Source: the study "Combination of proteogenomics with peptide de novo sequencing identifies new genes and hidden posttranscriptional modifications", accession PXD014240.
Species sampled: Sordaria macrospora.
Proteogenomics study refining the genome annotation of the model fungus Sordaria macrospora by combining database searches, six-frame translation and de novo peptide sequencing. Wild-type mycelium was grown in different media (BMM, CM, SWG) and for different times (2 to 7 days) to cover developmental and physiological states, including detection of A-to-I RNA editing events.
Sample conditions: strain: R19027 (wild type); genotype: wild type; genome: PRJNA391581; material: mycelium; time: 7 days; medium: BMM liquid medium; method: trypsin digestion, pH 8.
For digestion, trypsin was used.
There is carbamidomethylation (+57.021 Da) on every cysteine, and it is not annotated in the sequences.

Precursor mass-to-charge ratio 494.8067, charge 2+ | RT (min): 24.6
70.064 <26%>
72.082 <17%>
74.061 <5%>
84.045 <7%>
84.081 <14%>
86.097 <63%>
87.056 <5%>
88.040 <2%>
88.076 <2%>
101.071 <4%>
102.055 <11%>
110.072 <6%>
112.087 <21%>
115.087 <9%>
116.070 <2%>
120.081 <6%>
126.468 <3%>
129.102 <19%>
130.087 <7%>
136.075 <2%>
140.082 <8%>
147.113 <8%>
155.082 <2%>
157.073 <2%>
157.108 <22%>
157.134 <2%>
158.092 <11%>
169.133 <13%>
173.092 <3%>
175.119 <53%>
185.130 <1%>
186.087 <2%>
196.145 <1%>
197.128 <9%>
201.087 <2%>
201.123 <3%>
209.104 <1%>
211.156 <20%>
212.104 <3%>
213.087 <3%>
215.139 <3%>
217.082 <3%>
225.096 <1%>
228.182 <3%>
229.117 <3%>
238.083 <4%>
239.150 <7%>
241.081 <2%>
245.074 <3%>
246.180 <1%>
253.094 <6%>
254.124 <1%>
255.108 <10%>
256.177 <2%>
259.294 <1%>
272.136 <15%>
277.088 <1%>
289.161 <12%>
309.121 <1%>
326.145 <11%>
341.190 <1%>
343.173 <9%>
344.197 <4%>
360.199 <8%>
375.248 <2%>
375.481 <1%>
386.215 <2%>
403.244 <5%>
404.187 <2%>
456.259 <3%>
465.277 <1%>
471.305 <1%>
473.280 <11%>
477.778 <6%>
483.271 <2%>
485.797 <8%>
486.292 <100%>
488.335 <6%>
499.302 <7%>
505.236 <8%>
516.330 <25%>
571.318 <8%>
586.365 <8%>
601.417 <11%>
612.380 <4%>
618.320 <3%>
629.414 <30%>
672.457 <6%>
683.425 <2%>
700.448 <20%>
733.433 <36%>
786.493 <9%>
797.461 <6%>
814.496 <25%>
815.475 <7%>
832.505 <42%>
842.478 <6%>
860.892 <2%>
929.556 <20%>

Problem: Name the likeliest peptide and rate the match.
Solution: RVFLIANR
How sure: high, 99%

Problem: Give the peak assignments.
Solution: 486.292 = parent-NH3(2+), 86.097 = imm(L/I), 175.119 = y1, 832.505 = y7, 733.433 = y6, 629.414 = b5, 814.496 = b7, 516.330 = b4, 157.108 = y1-H2O, 112.087 = imm(R-NH3), 700.448 = b6, 72.082 = imm(V), 272.136 = y2-NH3, 289.161 = y2, 473.280 = y4, 601.417 = a5, 158.092 = y1-NH3, 786.493 = a7, 343.173 = y3-NH3, 586.365 = y5, 485.797 = parent-H2O(2+), 360.199 = y3, 499.302 = b4-NH3, 239.150 = b2-NH3, 815.475 = y7-NH3, 797.461 = b7-NH3, 120.081 = imm(F), 672.457 = a6, 488.335 = a4, 403.244 = b3, 87.056 = imm(N), 612.380 = b5-NH3, 228.182 = a2, 456.259 = y4-NH3, 256.177 = b2, 186.087 = int(AN), 157.134 = int(IA-CO), 683.425 = b6-NH3, 386.215 = b3-NH3, 375.248 = a3, 185.130 = int(IA)

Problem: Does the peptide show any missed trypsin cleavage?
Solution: Yes, 1; the enzyme did not cut after R1.

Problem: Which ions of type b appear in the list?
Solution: b2, b3, b4, b5, b6 and b7.

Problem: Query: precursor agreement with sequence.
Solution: Calculation gives m/z 494.8062, hence an error of +1.1 ppm.